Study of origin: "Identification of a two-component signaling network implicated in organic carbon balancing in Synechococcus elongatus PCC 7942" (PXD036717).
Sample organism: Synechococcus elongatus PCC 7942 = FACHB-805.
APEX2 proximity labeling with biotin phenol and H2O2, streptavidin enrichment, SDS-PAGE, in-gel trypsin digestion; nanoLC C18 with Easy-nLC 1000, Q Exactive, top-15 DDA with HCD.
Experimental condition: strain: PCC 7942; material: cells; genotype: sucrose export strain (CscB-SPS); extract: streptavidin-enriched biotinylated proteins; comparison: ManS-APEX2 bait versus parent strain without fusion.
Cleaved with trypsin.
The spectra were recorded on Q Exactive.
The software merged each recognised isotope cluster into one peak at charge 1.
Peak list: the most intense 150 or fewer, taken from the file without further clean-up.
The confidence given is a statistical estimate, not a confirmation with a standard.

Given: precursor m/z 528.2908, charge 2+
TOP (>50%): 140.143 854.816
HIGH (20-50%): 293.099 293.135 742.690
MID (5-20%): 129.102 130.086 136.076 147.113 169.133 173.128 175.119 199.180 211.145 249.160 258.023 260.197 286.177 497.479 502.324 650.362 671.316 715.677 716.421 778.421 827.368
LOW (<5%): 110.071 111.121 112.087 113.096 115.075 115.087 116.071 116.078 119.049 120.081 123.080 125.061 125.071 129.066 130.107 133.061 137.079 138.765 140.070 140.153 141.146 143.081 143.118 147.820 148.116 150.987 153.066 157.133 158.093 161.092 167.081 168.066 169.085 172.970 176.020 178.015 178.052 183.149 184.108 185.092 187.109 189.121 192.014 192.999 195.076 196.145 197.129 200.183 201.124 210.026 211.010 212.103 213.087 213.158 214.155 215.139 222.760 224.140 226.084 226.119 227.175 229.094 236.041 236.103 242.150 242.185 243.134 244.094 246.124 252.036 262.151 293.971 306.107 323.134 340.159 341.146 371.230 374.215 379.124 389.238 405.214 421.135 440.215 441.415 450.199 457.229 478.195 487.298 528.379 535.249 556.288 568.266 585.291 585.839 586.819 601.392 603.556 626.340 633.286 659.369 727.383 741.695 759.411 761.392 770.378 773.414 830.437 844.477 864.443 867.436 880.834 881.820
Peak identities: y1-H2O 129.102 | y1-NH3 130.086 | y1-H2O+i 130.107 | y1 147.113 | y1+i 148.116 | a2 184.108 | b2-NH3 195.076 | b2 212.103 | y2-H2O 242.185 | y2 260.197 | b3-NH3 323.134 | b3 340.159 | y3-H2O 371.230 | y3 389.238 | y4 502.324 | y5 601.392 | y6 716.421 | y7 844.477
Top hit: NPQDVLEIK
Confidence in the match: fairly confident
Molecular formula: C46H78N12O16
Precursor mass error: +1.1 ppm
Backbone bonds with an ion: 7 of 8
From protein: Pyruvate kinase (Synpcc7942_0098, Q31S39)
Position in protein: 202-210
Taxon: Synechococcus elongatus
Observed mass: 1054.567 Da